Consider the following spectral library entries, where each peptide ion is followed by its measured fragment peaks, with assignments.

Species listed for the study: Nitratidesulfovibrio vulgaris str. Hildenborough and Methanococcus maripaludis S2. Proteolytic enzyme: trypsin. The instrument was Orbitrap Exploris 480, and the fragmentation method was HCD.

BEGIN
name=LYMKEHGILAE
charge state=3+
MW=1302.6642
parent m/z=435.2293
mass,I(rel),label
102.06,182,imm E
104.05,34,imm M
110.07,66,imm H
120.08,427,
120.09,26,
129.10,128,
130.05,264,y1-18
130.07,72,
136.08,210,imm Y
143.12,27,
147.11,27,
148.06,420,y1
175.09,83,
175.12,86,
181.14,29,
201.09,35,y2-18
201.12,36,
217.10,120,
219.10,71,y2
234.12,674,
244.17,26,
245.09,28,
247.13,29,
249.16,334,a2
262.12,89,
267.15,41,
277.16,150,b2
305.13,77,
333.12,28,
346.18,414,
375.13,29,
383.17,87,
409.18,34,
416.22,44,
418.17,214,
430.21,154,b7^2
443.22,35,
444.19,44,
461.21,474,
464.24,26,
472.76,341,
486.76,121,b8^2
529.30,80,
529.80,35,
543.29,40,b9^2
565.31,36,
583.26,71,
591.26,54,
608.28,999,
668.36,33,
678.38,51,
679.37,25,
680.37,31,
696.36,112,
746.34,32,
749.43,44,
755.33,77,
765.33,203,
809.43,107,
810.45,30,
859.41,155,b7
880.47,84,
972.51,135,b8
1043.55,48,
END
Estimated confidence: very high, 99%

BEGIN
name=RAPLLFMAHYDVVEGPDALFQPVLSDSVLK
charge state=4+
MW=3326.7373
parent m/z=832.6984
mass,I(rel),label
101.07,100,imm Q
110.07,51,imm H
120.08,537,imm F
129.10,63,y1-18
147.11,47,y1
165.10,59,
169.13,96,internal-PV-28
197.13,82,internal-PV
213.09,160,internal-PD
266.11,50,internal-EGP-18
270.11,236,internal-GPD
276.14,159,internal-FQ
284.13,99,internal-EGP
341.15,66,internal-GPDA
381.14,97,
399.15,131,internal-EGPD
446.30,58,y4
470.19,44,
479.29,222,y9^2
519.30,43,b9^2
534.31,82,y10-18^2
601.32,52,
648.36,140,y6
658.34,248,b11^2
658.84,255,b11^2 isotope
680.37,45,
693.87,62,
694.38,80,
707.87,377,b12^2
708.37,440,b12^2 isotope
743.42,47,
743.90,45,
757.41,412,b13^2
757.91,566,y14-17^2
761.44,200,y7
821.93,381,b14^2
822.43,615,b14^2 isotope
829.48,45,b7
841.93,60,b15-17^2
850.44,235,b15^2
850.94,381,b15^2 isotope
860.52,80,y8
900.51,68,b8
947.97,54,b17-17^2
956.48,363,b17^2
956.98,660,b17^2 isotope
957.56,999,y9
957.95,162,
978.50,133,
992.00,378,b18^2
992.50,759,b18^2 isotope
1035.55,48,
1037.57,48,b9
1039.56,50,
1048.55,152,b19^2
1049.04,321,
1068.60,165,y10-17
1085.63,140,y10
1122.58,75,
1123.07,71,
1186.61,73,
1232.70,133,y11
1415.74,45,
1514.81,43,y14-17
END
Estimated confidence: very high, 99%

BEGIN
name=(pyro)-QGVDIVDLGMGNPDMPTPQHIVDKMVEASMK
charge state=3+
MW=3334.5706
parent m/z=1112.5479
mass,I(rel),label
110.07,56,imm H
120.08,197,
123.63,56,
129.10,248,y1-18
136.08,132,
159.09,74,
175.12,89,
201.12,94,
228.14,71,
230.12,62,
328.19,58,internal-VDI
383.16,810,b4
436.23,95,y4
468.25,645,a5
473.25,116,
496.24,999,b5
565.27,63,y5
567.31,78,
595.31,370,b6
701.40,165,
710.34,242,b7
772.44,268,
806.92,99,y14^2
823.42,80,b8
829.45,60,
857.42,97,
871.51,124,
880.45,136,b9
897.48,73,
905.97,216,y16^2
923.48,109,y8
962.99,61,y17-17^2
971.49,276,y17^2
985.15,58,
1039.50,56,
1048.56,59,
1068.54,92,y19-18^2
1077.54,549,y19^2
1078.02,462,
1094.57,57,
1095.55,104,
1096.52,67,
1099.07,61,
1103.57,104,
1104.06,58,
1104.54,78,
1106.56,67,
1117.57,65,
1134.56,80,y20^2
1137.56,85,y10
1154.07,57,y21-18^2
1163.06,300,y21^2
1228.58,136,y22^2
1257.09,492,y23^2
1281.65,68,
1313.64,147,y24^2
1362.64,60,y25-17^2
1363.69,64,
1371.16,356,y25^2
1412.18,68,y26-17^2
1420.70,171,y26^2
1458.16,96,
1477.76,61,
1810.91,67,y16
END
Estimated confidence: high, 90%

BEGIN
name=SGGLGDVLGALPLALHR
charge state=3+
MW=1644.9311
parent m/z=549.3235
mass,I(rel),label
110.07,19,imm H
117.07,47,a2
120.08,16,
129.10,18,
143.12,77,internal-GL-28
145.06,90,b2
157.06,21,
171.11,39,internal-GL
175.12,63,y1
183.15,50,internal-LP-28
185.17,16,internal-VL-28
187.11,18,internal-DV-28
202.08,193,b3
211.15,26,internal-LP
213.16,19,internal-VL
215.10,17,internal-DV
242.15,67,internal-LGA
272.13,96,internal-GDV
286.14,25,internal-LGD
287.17,115,a4
312.18,35,y2
315.17,38,b4
327.24,28,
341.22,18,internal-VLGA
343.16,27,internal-GLGD
353.72,260,y6^2
357.21,20,
372.19,20,b5
378.70,24,
385.21,34,internal-LGDV
396.19,25,
410.27,52,y7^2
414.24,18,
425.27,40,y3
442.23,24,
469.20,42,b6-18
474.29,37,y9^2
485.27,23,
487.22,35,b6
495.26,17,
496.30,170,y4
513.27,51,
530.84,51,y10^2
531.33,21,
558.29,17,a7
568.27,31,b7-18
586.28,49,b7
598.36,17,
609.39,110,y5
612.32,16,
626.36,35,
666.39,32,
689.41,27,y6-17
706.44,999,y6
729.90,24,
738.39,31,
756.39,40,b9
791.41,18,
809.42,41,b10-18
819.52,154,y7
827.43,51,b10
890.56,67,y8
947.58,348,y9
1060.67,87,y10
END
Estimated confidence: very high, 99%